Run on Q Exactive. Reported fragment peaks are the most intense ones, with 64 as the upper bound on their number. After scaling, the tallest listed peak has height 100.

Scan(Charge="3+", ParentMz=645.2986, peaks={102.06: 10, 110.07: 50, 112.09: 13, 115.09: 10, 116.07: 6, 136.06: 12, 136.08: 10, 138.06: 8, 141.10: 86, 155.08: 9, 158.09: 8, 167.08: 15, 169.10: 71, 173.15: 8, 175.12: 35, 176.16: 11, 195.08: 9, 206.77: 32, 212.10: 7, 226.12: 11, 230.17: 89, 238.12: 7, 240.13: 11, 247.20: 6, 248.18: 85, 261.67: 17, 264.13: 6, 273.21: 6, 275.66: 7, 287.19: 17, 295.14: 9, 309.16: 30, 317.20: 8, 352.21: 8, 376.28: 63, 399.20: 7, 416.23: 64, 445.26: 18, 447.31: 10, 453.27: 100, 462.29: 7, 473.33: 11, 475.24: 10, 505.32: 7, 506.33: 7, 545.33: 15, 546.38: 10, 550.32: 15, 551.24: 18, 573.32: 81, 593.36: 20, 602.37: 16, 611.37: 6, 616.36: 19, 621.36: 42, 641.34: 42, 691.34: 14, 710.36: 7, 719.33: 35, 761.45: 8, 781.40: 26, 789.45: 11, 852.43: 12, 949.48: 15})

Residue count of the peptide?
17 residues long.

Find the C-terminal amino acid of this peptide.
R = arginine.

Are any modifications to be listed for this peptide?
The answer is yes: a TMT 6/10/11-plex tag on the N-terminus, phosphorylation on S3 and phosphorylation on S11.

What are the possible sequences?
#1 (tmt)-GPS(ph)PAPAPAAS(ph)PQPGSR (0.99)

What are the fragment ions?
175.12: y1 | 416.23: y4 | 641.34: y6 | 287.19: b1 | 551.24: b3 | 719.33: b5 | 158.09: y1-NH3 | 399.20: y4-NH3 | 264.13: y5-NH3(2+) | 710.36: y7-H3PO4 | 781.40: y8-H3PO4 | 852.43: y9-H3PO4 | 949.48: y10-H3PO4 | 475.24: y10-H3PO4(2+) | 453.27: b3-H3PO4 | 550.32: b4-H3PO4 | 621.36: b5-H3PO4 | 789.45: b7-H3PO4 | 691.34: a5 | 240.13: internal-APA | 112.09: imm. R-NH3 | 230.17: whole tag

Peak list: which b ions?
b1, b3 and b5.

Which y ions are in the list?
y1, y4 and y6.